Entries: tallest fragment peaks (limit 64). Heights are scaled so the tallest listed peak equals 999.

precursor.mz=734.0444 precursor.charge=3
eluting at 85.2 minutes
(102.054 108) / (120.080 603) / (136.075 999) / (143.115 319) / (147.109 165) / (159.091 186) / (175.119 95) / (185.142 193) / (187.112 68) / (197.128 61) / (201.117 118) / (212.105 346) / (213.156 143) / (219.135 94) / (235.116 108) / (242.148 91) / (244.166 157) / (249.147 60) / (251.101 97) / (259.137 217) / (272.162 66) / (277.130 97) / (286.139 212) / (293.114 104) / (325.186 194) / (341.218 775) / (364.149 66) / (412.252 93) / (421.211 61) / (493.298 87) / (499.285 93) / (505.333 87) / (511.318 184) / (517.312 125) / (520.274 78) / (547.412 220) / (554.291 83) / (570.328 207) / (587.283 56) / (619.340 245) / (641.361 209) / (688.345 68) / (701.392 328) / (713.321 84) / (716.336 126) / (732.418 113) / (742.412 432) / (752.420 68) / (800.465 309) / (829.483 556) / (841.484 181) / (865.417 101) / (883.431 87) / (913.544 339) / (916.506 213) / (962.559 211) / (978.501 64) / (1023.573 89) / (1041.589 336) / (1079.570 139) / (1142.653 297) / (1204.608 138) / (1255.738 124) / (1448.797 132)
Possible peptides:
  GLDYYTGLIYEAVTAASAPPK	leaning
  GLDYYTGIIYEAVTAASAPPK	doubtful
These differ only by I and L, which have the same mass.
Measured neutral mass: 2199.111 Da
Ions assigned under the best match:
mz,ion
244.166,y2
341.218,y3
412.252,y4
499.285,y5
570.328,y6
641.361,y7
742.412,y8
841.484,y9
1204.608,y12
286.139,b3
713.321,b6
883.431,b8
865.417,b8-H2O
978.501,b9-H2O
143.115,a2
272.162,internal-TGL
364.149,internal-YEA
102.054,imm E
136.075,imm Y

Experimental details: The digesting enzyme was trypsin.